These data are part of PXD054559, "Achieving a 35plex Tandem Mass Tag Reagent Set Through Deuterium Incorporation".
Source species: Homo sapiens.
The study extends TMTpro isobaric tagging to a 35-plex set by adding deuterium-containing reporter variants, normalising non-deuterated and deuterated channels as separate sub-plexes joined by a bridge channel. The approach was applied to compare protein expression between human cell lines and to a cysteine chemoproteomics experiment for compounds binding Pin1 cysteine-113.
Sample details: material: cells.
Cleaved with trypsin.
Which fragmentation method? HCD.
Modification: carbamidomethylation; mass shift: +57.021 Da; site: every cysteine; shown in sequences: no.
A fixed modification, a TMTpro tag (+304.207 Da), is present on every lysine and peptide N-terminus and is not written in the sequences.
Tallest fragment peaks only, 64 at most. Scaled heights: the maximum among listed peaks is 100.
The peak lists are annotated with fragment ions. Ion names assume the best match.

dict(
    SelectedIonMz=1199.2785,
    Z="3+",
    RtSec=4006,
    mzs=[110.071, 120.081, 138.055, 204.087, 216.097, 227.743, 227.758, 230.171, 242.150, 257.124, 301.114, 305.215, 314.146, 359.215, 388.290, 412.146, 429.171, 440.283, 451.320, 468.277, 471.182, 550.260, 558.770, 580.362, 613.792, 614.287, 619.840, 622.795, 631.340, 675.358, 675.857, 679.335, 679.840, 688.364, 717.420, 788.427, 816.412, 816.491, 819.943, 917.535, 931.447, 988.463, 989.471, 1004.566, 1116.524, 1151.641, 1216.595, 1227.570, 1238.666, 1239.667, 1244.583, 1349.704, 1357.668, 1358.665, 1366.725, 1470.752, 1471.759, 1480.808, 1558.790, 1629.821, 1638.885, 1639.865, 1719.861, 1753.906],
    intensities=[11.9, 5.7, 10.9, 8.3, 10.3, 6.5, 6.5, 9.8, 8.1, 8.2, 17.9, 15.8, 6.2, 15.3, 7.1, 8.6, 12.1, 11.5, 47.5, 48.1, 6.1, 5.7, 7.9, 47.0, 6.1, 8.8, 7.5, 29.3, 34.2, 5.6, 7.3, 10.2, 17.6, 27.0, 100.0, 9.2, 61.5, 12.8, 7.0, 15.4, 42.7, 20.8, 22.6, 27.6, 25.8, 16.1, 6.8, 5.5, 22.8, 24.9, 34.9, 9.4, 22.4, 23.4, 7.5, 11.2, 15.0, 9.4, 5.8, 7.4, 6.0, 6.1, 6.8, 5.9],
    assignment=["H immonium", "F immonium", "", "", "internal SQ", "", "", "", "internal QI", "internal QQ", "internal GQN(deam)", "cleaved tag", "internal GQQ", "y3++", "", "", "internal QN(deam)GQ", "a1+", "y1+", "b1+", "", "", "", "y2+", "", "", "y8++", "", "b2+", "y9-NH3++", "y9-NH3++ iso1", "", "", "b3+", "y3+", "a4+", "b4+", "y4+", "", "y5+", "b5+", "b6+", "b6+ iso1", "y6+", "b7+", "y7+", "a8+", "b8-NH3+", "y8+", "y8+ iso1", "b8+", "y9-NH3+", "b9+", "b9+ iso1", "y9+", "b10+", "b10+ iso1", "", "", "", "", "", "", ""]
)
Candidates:
1) YYGQN(deam)GQQILSASQDGTLQSFSTVHEK - 0.99
Mods: deamidation on N5
Molecular formula: C145[13C]14H245N37[15N]4O53
Monoisotopic mass: 3594.8088 Da
Precursor error: +1.4 ppm
Explained intensity: 81%
Protein: WD repeat-containing protein 36 (WDR36, Q8NI36)
Location: 331-357
Species: Homo sapiens
Stretches of unproven order: S11-L18